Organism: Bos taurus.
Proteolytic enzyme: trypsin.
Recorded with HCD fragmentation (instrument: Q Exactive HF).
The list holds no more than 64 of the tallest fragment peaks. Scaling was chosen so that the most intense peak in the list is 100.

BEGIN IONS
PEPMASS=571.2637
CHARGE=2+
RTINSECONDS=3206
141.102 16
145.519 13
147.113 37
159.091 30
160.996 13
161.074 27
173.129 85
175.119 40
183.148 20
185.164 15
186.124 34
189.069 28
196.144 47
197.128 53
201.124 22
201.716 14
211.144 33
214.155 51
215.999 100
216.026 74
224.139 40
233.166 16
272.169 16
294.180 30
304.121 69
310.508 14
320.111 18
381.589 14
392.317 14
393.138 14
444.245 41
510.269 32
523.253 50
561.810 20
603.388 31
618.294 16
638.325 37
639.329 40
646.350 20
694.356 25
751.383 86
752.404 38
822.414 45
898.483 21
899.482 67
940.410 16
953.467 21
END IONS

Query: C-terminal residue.
Lysine, K.

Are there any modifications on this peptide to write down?
No modifications to list.

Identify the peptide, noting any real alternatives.
GMMAGPMATFK, 0.99

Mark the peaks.
| m/z | ion |
|---|---|
| 147.113 | y1 |
| 294.180 | y2 |
| 694.356 | y6 |
| 751.383 | y7 |
| 822.414 | y8 |
| 953.467 | y9 |
| 189.069 | b2 |
| 320.111 | b3 |
| 161.074 | a2 |

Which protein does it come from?
Cytokine-like nuclear factor N-PAC (GLYR1, A4FUF0), residues 191 to 201.